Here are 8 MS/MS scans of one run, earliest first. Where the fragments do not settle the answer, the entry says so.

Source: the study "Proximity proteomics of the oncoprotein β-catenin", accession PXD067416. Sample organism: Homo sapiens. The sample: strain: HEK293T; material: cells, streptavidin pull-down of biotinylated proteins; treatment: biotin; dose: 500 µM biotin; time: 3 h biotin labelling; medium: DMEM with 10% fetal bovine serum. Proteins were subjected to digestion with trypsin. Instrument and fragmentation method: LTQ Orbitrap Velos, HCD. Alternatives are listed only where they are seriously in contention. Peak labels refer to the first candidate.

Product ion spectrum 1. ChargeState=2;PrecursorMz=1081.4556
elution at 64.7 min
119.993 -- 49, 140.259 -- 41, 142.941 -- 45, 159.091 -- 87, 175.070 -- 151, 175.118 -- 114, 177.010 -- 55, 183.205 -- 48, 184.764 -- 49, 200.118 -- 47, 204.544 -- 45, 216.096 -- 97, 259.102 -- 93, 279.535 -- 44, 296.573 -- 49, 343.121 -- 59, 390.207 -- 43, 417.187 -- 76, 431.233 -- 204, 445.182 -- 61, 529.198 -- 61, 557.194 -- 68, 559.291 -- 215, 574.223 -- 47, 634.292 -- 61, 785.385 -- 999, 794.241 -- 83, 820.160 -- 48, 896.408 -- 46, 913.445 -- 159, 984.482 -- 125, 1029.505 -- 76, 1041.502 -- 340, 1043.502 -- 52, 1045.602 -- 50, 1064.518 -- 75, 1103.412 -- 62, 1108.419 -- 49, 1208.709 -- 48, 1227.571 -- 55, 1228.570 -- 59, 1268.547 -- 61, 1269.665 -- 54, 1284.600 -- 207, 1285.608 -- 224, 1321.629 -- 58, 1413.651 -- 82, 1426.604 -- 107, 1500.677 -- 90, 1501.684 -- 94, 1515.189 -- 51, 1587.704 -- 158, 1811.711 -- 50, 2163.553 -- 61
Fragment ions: 159.091: Imm-W | 175.070: internal-SS | 175.118: y1 | 259.102: b3 | 417.187: a4 | 431.233: y4 | 445.182: b4 | 557.194: b5-NH3 | 559.291: y6 | 574.223: b5 | 634.292: y13-NH3^2 | 785.385: y8 | 913.445: y9 | 984.482: y10 | 1041.502: y11 | 1227.571: y12 | 1228.570: y12 iso1 | 1284.600: y13 | 1285.608: y13 iso1 | 1413.651: y14 | 1500.677: y15 | 1501.684: y15 iso1 | 1587.704: y16
Best candidate: SGNWESSEGWGAQPEGAGAQR as its M+1 isotope
Assignment confidence: probable, 90%
Could also be: none
Monoisotopic mass: 2159.9257 Da
Taxon: Homo sapiens

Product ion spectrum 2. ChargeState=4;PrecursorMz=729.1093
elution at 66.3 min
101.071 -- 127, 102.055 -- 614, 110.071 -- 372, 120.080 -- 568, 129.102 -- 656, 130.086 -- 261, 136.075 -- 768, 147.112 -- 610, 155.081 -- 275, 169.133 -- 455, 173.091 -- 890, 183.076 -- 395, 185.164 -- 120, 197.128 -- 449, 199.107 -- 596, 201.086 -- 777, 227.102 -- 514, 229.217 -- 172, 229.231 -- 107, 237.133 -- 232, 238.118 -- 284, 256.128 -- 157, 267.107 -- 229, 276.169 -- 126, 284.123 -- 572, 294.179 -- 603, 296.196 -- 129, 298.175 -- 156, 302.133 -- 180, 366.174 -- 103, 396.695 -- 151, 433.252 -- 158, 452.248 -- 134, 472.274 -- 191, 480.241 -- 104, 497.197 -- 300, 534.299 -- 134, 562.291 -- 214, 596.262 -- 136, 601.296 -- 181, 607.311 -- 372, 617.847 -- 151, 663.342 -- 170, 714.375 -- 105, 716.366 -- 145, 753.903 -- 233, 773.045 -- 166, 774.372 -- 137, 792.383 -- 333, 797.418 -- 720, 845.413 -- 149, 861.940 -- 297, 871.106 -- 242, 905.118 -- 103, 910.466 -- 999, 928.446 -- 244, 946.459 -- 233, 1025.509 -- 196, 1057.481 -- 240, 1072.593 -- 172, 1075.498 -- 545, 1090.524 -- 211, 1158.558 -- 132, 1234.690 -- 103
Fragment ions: 101.071: Imm-Q | 102.055: a1 | 110.071: Imm-H | 120.080: Imm-F | 129.102: y1-H2O | 130.086: y1-NH3 | 136.075: Imm-Y | 147.112: y1 | 169.133: internal-PV-CO | 173.091: a2 | 183.076: b2-H2O | 197.128: internal-PV | 199.107: internal-TP | 201.086: b2 | 227.102: internal-EP | 237.133: internal-VH | 267.107: internal-HE | 276.169: y2-H2O | 284.123: b3-H2O | 294.179: y2 | 296.196: internal-PVV | 298.175: internal-TPV | 302.133: b3 | 366.174: internal-VHE | 433.252: internal-PVVH | 480.241: b5-H2O | 497.197: internal-HETE | 562.291: internal-PVVHE | 601.296: y5 | 607.311: y17^3 | 617.847: y11^2 | 663.342: internal-PVVHET | 714.375: y6 | 716.366: b7-H2O | 753.903: y14^2 | 797.418: y15^2 | 845.413: b8-H2O | 861.940: y16^2 | 871.106: y24^3 | 910.466: y17^2 | 946.459: b9-H2O | 1025.509: y19^2 | 1075.498: b10-H2O | 1158.558: y21^2 | 1234.690: y11
Best candidate: EATPVVHETEPESGSQPRPAVLSGYFK as its M+1 isotope
Assignment confidence: probable, 90%
Could also be: none
Monoisotopic mass: 2911.4352 Da
Taxon: Homo sapiens

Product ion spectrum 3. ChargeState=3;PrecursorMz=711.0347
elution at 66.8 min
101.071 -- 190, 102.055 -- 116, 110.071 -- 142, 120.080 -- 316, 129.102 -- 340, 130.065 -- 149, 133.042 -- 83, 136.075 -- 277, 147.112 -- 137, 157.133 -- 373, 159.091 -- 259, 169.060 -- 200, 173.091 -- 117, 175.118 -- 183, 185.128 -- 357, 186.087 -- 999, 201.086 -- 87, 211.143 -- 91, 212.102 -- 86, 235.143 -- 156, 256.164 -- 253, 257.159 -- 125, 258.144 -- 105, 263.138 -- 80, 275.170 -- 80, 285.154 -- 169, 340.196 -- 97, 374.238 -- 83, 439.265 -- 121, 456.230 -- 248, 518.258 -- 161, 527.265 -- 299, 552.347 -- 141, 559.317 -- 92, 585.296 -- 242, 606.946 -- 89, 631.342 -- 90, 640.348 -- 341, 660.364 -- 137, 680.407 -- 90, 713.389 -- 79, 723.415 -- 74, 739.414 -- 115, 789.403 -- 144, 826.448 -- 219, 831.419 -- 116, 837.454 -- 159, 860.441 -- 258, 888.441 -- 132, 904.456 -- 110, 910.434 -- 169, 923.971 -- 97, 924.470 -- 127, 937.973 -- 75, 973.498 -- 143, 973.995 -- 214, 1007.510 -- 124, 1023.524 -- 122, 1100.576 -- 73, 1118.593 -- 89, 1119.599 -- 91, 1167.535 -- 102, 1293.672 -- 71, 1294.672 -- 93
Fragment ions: 110.071: Imm-H | 157.133: a2 | 159.091: Imm-W | 175.118: y1 | 185.128: b2 | 256.164: b3 | 285.154: internal-AVN | 456.230: y4 | 527.265: y5 | 640.348: y6 | 739.414: y7 | 826.448: y8 | 831.419: y15^2 | 837.454: b8 | 888.441: y16^2 | 937.973: y17^2 | 973.498: y18^2 | 973.995: y18^2 iso1 | 1100.576: b11-H2O | 1118.593: b11 | 1119.599: b11 iso1 | 1293.672: y12 | 1294.672: y12 iso1
Best candidate: ALAVNPRDPPSWSVLAGHSR as its M+1 isotope
Assignment confidence: possible, 40%
Could also be: other [possible, 60%]

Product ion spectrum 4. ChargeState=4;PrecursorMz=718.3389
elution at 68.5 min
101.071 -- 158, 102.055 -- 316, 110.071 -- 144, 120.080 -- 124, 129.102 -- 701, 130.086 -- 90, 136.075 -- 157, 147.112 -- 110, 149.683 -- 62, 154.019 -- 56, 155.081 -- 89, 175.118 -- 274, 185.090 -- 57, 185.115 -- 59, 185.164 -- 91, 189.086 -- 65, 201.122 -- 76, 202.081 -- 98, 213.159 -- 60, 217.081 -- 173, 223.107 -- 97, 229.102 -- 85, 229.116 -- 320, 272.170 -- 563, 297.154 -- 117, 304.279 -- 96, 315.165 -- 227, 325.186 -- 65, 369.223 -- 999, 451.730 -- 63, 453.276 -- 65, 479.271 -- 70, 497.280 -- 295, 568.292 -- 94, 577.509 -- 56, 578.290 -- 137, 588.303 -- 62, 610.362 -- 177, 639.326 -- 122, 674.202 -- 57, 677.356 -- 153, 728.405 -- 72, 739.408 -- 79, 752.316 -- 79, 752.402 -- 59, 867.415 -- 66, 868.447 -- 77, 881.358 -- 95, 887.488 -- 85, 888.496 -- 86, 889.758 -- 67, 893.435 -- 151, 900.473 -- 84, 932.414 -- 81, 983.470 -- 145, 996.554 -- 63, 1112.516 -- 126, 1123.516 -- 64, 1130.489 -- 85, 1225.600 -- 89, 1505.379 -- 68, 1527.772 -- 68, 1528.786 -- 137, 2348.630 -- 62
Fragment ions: 101.071: Imm-Q | 102.055: Imm-E | 110.071: Imm-H | 136.075: Imm-Y | 175.118: y1 | 185.115: y3^2 | 189.086: internal-SE-CO | 201.122: internal-LD-CO | 217.081: internal-SE | 223.107: a2 | 229.116: internal-LD | 272.170: y2 | 369.223: y3 | 479.271: y4-H2O | 497.280: y4 | 578.290: b5 | 610.362: y5 | 677.356: b6 | 739.408: y6 | 868.447: y7 | 893.435: b8 | 932.414: y15^2 | 983.470: y8 | 1112.516: y9 | 1130.489: b19^2 | 1225.600: y10
Best candidate: SYKQAVSELDEEQHLEDEELQPPR as its M+1 isotope
Assignment confidence: confident, 99%
Could also be: none
Monoisotopic mass: 2868.3414 Da
Taxon: Homo sapiens

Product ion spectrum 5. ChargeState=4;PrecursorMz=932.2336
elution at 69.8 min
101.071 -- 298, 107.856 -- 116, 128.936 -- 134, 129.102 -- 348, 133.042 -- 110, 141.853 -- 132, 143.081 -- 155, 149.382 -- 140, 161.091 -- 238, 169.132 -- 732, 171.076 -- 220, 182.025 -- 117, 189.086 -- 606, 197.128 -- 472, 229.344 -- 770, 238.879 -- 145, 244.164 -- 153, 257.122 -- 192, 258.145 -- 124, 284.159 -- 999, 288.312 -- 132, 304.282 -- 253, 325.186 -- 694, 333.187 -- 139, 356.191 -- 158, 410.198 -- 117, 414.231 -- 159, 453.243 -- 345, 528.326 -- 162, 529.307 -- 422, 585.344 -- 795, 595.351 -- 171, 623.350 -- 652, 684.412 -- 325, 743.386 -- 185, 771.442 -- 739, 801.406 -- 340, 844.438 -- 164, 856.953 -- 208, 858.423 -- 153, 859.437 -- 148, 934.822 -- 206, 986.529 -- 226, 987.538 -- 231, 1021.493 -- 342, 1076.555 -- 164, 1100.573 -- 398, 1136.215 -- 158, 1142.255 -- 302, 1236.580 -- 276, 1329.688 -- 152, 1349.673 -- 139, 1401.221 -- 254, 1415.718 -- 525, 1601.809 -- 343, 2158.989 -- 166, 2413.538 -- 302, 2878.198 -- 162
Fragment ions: 101.071: Imm-Q | 129.102: y1-H2O | 161.091: a2 | 169.132: internal-PV-CO | 171.076: b2-H2O | 189.086: b2 | 197.128: internal-PV | 244.164: y2 | 257.122: internal-QQ | 284.159: b3-H2O | 325.186: internal-PVQ | 356.191: internal-VQQ | 414.231: internal-PTSK | 453.243: internal-PVQQ | 528.326: y5 | 585.344: y6 | 623.350: internal-PVQQGL | 684.412: y7 | 771.442: y8 | 801.406: y16^2 | 986.529: y10 | 987.538: y10 iso1 | 1021.493: y20-NH3^2 | 1076.555: y31^3 | 1100.573: y11 | 1401.221: y27^2 | 1415.718: y14 | 1601.809: y16
Best candidate: STIPVQQGLPTSKSEITN[+0.9840]QLSVSDINSQSVGGARPK as its M+1 isotope
Assignment confidence: possible, 50%
Could also be: STIPVQQGLPTSKSEITNQLSVSDINSQSVGGARPK as its M+2 isotope [unlikely, 20%]; STIPVQQGLPTSKSEITNQ[+0.9840]LSVSDINSQSVGGARPK as its M+1 isotope [unlikely, 10%]; other [unlikely, 20%]

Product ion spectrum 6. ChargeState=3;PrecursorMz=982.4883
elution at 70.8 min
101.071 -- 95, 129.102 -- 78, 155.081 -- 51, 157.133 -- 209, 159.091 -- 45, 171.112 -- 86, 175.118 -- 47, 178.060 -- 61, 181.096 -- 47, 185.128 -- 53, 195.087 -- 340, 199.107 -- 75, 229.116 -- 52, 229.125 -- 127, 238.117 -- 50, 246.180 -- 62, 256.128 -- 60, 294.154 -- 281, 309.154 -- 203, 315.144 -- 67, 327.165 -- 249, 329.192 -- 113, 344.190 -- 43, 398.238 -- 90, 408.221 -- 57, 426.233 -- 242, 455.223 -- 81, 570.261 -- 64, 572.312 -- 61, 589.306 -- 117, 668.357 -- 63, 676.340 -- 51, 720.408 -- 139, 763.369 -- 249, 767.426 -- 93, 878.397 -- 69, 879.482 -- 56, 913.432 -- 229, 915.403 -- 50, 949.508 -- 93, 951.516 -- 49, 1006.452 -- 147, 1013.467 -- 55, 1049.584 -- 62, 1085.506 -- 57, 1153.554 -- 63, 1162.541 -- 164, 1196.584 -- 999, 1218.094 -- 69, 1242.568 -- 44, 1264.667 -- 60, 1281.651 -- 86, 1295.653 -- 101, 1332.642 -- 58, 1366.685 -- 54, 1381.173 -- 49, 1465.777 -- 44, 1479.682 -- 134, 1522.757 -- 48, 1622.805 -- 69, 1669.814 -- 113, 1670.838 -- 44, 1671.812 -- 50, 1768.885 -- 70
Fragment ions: 101.071: Imm-Q | 157.133: a2 | 175.118: y1 | 185.128: b2 | 238.117: y4-NH3^2 | 309.154: internal-PTQ-H2O | 327.165: internal-PTQ | 329.192: y3 | 589.306: y5 | 676.340: y6 | 763.369: y7 | 878.397: y8 | 1006.452: y9 | 1153.554: y22^2 | 1162.541: y11 | 1218.094: y23^2 | 1332.642: y25^2 | 1381.173: y26^2 | 1479.682: y14
Best candidate: ALPTQQ[+0.9840]GLQGRPAFPGYGVQDSSPYPGR
Assignment confidence: unlikely, 20%
Could also be: ALPTQQGLQGRPAFPGYGVQDSSPYPGR as its M+1 isotope [unlikely, 15%]; other [likely, 65%]

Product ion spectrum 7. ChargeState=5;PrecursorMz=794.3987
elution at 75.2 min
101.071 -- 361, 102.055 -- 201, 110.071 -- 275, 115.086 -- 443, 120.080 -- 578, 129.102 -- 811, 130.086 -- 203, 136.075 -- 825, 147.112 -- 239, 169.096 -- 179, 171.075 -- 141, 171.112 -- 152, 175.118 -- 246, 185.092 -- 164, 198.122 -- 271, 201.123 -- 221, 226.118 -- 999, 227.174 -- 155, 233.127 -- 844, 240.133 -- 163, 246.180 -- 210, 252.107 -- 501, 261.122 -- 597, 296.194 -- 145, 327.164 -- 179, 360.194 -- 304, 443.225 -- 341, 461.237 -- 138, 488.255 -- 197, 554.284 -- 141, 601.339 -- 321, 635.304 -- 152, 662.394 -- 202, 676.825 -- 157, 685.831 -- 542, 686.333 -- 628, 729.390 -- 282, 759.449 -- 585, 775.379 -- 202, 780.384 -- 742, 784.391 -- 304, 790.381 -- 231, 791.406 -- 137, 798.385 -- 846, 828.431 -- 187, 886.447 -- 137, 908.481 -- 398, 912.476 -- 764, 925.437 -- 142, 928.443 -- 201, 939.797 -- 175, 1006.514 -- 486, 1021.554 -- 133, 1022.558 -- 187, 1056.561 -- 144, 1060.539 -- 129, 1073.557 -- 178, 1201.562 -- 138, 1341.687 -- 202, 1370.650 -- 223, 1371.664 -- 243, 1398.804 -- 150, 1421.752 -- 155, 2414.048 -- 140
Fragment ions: 101.071: Imm-Q | 110.071: Imm-H | 120.080: Imm-F | 129.102: y1-H2O | 130.086: y1-NH3 | 136.075: Imm-Y | 147.112: y1 | 169.096: internal-PA | 185.092: internal-SP | 198.122: internal-PQ-CO | 201.123: internal-VT | 226.118: internal-PQ | 227.174: internal-LL | 233.127: internal-PY-CO | 240.133: internal-PAA | 252.107: b2 | 261.122: internal-PY | 327.164: internal-TPQ | 360.194: internal-PYV | 461.237: internal-PYVT | 488.255: internal-QPYV | 635.304: b11^2 | 676.825: b12-H2O^2 | 685.831: b12^2 | 686.333: b12^2 iso1 | 780.384: y7 | 798.385: b14^2 | 828.431: y15^2 | 908.481: y8 | 912.476: y17^2 | 928.443: b16^2 | 1006.514: y19^2 | 1021.554: y9 | 1022.558: y9 iso1 | 1370.650: b12 | 1371.664: b12 iso1 | 1421.752: y13
Best candidate: NHNMASRPLTFTPQPYVTSPAAYTDALLKPSASQYK as its M+2 isotope
Assignment confidence: probable, 90%
Could also be: none
Monoisotopic mass: 3964.9782 Da
Taxon: Homo sapiens

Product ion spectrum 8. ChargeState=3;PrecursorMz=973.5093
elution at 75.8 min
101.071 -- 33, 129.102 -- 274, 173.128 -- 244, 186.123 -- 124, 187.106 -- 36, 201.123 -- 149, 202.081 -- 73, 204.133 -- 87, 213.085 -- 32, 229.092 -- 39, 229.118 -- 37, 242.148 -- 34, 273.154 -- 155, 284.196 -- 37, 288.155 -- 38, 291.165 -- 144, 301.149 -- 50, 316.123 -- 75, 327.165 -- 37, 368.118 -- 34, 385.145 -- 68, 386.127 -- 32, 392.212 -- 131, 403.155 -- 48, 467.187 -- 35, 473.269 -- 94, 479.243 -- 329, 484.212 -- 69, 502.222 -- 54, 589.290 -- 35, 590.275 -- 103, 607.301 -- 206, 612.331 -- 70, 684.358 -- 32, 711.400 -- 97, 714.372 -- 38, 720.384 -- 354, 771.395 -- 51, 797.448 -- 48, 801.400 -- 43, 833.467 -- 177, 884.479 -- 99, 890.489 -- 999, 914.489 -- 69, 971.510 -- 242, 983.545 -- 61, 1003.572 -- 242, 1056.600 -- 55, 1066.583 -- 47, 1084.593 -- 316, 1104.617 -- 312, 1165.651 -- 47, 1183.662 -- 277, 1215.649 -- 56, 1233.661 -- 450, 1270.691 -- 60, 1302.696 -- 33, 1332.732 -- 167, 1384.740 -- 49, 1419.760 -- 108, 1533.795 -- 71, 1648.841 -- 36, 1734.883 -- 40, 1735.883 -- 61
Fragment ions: 101.071: Imm-Q | 129.102: y1-H2O | 173.128: a2 | 186.123: y2-H2O | 187.106: y2-NH3 | 201.123: b2 | 202.081: internal-SN | 204.133: y2 | 229.092: internal-NN | 229.118: internal-VE | 242.148: internal-LQ | 273.154: y3-H2O | 284.196: internal-LGI | 288.155: b3 | 291.165: y3 | 301.149: internal-VSN | 316.123: internal-SNN | 327.165: b4-H2O | 392.212: y4 | 403.155: internal-SNNS | 473.269: b5 | 479.243: y5 | 589.290: y6-H2O | 590.275: y6-NH3 | 607.301: y6 | 684.358: b15-NH3^2 | 714.372: b8 | 720.384: y7 | 801.400: b9 | 833.467: y8 | 890.489: y9 | 914.489: b10 | 971.510: b11 | 1003.572: y10 | 1056.600: a12 | 1066.583: b12-H2O | 1084.593: b12 | 1104.617: y11 | 1165.651: b13-H2O | 1183.662: b13 | 1215.649: y12-H2O | 1233.661: y12 | 1270.691: b14 | 1332.732: y13 | 1384.740: b15 | 1419.760: y14 | 1533.795: y15 | 1734.883: y17 | 1735.883: y17 iso1
Best candidate: SLSGKPSGSLGIVSNNSVETIGLLQSTSGK as its M+1 isotope
Assignment confidence: possible, 50%
Could also be: SLSGKPSGSLGIVSN[+0.9840]NSVETIGLLQSTSGK [unlikely, 20%]; SLSGKPSGSLGIVSNN[+0.9840]SVETIGLLQSTSGK [unlikely, 20%]
Taxon: Homo sapiens